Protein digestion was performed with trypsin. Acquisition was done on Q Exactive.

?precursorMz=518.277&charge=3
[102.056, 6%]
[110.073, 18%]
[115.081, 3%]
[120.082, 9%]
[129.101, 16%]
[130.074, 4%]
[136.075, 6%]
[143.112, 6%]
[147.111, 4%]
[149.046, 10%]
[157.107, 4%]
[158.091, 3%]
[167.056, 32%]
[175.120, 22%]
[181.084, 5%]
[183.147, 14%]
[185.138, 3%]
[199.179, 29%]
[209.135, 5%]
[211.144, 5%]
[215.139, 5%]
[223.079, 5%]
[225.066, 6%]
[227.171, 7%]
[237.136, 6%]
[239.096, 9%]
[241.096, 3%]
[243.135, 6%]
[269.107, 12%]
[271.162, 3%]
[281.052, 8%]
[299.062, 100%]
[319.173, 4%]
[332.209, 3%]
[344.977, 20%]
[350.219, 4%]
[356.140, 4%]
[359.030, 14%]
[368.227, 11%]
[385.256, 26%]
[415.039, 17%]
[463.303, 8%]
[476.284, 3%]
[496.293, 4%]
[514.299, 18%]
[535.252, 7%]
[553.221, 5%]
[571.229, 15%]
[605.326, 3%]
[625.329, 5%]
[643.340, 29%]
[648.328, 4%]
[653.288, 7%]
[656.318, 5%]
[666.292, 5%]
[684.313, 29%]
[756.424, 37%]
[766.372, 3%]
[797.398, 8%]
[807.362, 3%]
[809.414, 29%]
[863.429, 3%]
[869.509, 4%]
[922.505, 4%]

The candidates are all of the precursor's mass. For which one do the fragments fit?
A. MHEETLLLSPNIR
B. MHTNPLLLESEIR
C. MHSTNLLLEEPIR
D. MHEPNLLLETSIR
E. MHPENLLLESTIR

Answer: C

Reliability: confident, 99%
Assigned peaks:
y6: 756.424
b6: 684.313
y5: 643.340
y3: 385.256
y1: 175.120
y4: 514.299
imm(H): 110.073
b5: 571.229
b2: 269.107
y3-NH3: 368.227
b7: 797.398
imm(E): 102.056
b5-H2O: 553.221
a6: 656.318
y5-H2O: 625.329
y7: 869.509
y1-H2O: 157.107
y4-H2O: 496.293
b3: 356.140
y1-NH3: 158.091